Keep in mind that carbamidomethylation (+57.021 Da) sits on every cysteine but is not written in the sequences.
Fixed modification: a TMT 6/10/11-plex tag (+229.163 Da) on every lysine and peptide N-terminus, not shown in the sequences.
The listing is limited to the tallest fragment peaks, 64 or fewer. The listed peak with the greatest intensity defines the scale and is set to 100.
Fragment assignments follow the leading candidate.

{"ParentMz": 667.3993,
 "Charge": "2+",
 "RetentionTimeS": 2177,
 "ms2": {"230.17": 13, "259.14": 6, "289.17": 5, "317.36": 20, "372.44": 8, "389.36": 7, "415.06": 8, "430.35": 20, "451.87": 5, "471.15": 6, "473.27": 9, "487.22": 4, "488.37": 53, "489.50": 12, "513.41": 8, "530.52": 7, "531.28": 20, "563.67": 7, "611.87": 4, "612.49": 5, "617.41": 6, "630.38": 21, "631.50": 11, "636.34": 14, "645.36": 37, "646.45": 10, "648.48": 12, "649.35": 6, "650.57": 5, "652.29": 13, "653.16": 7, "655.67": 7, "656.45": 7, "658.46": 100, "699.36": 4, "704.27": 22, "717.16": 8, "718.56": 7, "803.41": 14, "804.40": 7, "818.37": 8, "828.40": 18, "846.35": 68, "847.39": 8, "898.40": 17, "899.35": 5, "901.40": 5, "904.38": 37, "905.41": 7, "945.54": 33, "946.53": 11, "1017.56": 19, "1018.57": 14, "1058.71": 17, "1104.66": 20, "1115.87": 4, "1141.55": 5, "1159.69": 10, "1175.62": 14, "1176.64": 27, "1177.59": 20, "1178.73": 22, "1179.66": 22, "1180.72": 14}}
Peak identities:
m/z 259.14: y(2)-NH3
m/z 289.17: a(1)
m/z 317.36: b(1)
m/z 389.36: y(3)
m/z 430.35: b(2)
m/z 471.15: y(4)-NH3
m/z 488.37: y(4)
m/z 489.50: y(4) iso1
m/z 513.41: b(3)-H2O
m/z 531.28: b(3)
m/z 612.49: b(4)-H2O
m/z 617.41: y(5)
m/z 630.38: b(4)
m/z 631.50: b(4) iso1
m/z 658.46: prec-H2O++
m/z 699.36: b(5)-H2O
m/z 704.27: y(6)
m/z 803.41: y(7)
m/z 804.40: y(7) iso1
m/z 828.40: b(6)-H2O
m/z 846.35: b(6)
m/z 847.39: b(6) iso1
m/z 904.38: y(8)
m/z 905.41: y(8) iso1
m/z 945.54: b(7)
m/z 946.53: b(7) iso1
m/z 1017.56: y(9)
m/z 1018.57: y(9) iso1
m/z 1058.71: b(8)
m/z 1141.55: b(9)-H2O
m/z 1159.69: b(9)
Proposed peptide: SLTVSEVLTR
ID confidence: 99%
Close rivals: none
Molecular formula: C55[13C]4H105N14[15N]O19; Monoisotopic mass: 1332.7816 Da; Error: +1.9 ppm; Explained intensity: 61%; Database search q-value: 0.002; Neutral mass: 1332.784 Da; Order not shown by the fragments: none

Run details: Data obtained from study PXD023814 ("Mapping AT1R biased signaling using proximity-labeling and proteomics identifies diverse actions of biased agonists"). Sample species: Homo sapiens. Sample details: material: cells (streptavidin-enriched proximity-labeled proteins); genotype: doxycycline-inducible AT1R-APEX overexpression; extract: biotin-streptavidin enrichment; method: TMT multiplexed labeling, Orbitrap. The digesting enzyme was trypsin. Fragmented by CID. Fragment tolerance: 0.5 m/z.